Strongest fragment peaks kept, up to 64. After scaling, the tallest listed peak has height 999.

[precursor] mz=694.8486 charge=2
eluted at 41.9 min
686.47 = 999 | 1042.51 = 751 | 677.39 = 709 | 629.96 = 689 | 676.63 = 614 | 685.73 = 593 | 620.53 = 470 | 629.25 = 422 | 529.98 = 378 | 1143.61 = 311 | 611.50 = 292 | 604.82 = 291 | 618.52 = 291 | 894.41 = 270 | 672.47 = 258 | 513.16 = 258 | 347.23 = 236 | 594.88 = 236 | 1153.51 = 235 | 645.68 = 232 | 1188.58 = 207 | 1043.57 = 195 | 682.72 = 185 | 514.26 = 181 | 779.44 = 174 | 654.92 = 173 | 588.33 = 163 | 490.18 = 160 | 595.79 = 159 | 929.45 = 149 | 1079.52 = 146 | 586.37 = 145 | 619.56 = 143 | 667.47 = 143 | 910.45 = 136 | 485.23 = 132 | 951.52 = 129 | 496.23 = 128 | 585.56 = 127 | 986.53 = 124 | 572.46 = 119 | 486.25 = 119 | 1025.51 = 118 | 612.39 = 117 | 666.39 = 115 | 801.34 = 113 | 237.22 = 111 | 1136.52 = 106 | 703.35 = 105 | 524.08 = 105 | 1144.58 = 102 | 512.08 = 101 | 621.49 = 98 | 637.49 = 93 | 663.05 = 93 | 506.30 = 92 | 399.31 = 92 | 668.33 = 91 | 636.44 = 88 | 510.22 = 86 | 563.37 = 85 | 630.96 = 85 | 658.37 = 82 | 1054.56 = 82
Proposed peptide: VTSDGKDPEITNL
Assignment confidence: confident, 99%
Mods: none
Monoisotopic mass: 1387.6831 Da
Stretches of unproven order: V1-T2, S3-D4, G5-K6, P8-I10
Ions assigned: 347.23 -> y3; 588.33 -> b6; 594.88 -> y11 2+; 629.25 -> b12 2+; 685.73 -> p-H2O 2+; 703.35 -> b7; 801.34 -> y7; 929.45 -> b9 or y8; 986.53 -> y9; 1025.51 -> b10-NH3; 1042.51 -> b10; 1043.57 -> b10 iso1; 1143.61 -> b11; 1144.58 -> b11 iso1; 1188.58 -> y11

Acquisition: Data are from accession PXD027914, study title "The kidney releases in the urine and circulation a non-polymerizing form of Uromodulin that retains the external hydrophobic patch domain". organism=Homo sapiens. The sample: method: Orbitrap Fusion Lumos, chymotrypsin digest, CID. The enzyme used for digestion was chymotrypsin. The fragmentation method was CID. MS2 resolution: low (0.5 m/z tolerance).